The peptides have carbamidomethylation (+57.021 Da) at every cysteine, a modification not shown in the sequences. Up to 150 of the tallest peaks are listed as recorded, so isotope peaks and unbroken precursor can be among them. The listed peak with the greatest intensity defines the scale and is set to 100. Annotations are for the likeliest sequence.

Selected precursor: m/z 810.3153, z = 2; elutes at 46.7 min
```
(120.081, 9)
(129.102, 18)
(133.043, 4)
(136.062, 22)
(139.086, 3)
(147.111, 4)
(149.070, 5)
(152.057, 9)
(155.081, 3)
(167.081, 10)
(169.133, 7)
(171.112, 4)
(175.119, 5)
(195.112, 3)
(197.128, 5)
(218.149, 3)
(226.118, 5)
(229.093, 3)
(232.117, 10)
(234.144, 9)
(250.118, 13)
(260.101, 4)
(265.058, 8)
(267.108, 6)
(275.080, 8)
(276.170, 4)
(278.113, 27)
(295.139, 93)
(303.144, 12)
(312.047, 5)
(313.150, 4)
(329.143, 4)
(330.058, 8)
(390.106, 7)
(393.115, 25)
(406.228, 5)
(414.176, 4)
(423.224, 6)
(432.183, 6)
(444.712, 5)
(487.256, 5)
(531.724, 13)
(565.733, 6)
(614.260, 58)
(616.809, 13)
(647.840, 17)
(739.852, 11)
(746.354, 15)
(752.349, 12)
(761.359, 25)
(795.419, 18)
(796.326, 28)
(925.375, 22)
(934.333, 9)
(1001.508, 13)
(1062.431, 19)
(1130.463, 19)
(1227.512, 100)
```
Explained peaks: y2 +HF = 303.144, y3 +E = 432.183, y7 = 934.333, y9 +PV = 1130.463, y9^2 = 565.733, y10 +P = 1227.512, y10^2 = 614.260, b2 +S(ph)P = 265.058, b3 +Q = 393.115, y3-H2O = 414.176, b2-H3PO4 = 167.081, b3-H3PO4 = 295.139, int(PV-CO) = 169.133, int(PP) = 195.112, int(PV) = 197.128, int(PQ) = 226.118, int(EH) = 267.108, int(PPVE) = 423.224, immonium F = 120.081
Best hit: S(ph)PQPPVEEEDEHF (confident)
Elemental formula: C67H95N16O29P
Calculated mass: 1618.6188 Da
Mass error: -1.7 ppm
Backbone bonds with an ion: 6 of 12
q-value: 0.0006
Source protein: Heterogeneous nuclear ribonucleoprotein U (HNRNPU, Q00839)
Position in protein: 271-283
Peptide ends: one end was not made by the enzyme
Stretches of unproven order: S1-P2, P5-V6, E7-D10, H12-F13

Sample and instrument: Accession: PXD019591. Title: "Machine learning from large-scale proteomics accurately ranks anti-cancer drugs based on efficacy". The sample derives from Homo sapiens. For digestion, trypsin was used. Instrument = Q Exactive Plus.